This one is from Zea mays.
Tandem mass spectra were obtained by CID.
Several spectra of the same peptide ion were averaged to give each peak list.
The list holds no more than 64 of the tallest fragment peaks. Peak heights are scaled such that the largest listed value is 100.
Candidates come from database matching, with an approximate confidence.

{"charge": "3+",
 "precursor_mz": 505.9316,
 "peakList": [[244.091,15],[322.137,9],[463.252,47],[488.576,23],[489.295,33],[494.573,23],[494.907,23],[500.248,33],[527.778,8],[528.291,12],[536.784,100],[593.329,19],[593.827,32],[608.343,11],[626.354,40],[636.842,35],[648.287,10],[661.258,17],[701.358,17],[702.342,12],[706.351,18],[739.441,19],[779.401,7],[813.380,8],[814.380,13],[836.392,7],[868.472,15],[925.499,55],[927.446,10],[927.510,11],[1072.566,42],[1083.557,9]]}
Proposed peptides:
1. NESIFGELHTQIK (99%)
Mods: none; Theoretical neutral mass: 1514.7729 Da; Share of listed intensity explained: 68%; Bonds covered: 9 of 12; Stretches of unproven order: T10-K13
Assignments:
m/z 489.295: y4
m/z 626.354: y5
m/z 739.441: y6
m/z 868.472: y7
m/z 925.499: y8
m/z 463.252: y8²⁺
m/z 1072.566: y9
m/z 536.784: y9²⁺
m/z 593.329: y10²⁺
m/z 636.842: y11²⁺
m/z 701.358: y12²⁺
m/z 244.091: b2
m/z 648.287: b6
m/z 608.343: y5-H2O
m/z 527.778: y9-H2O²⁺
m/z 500.248: p-NH3³⁺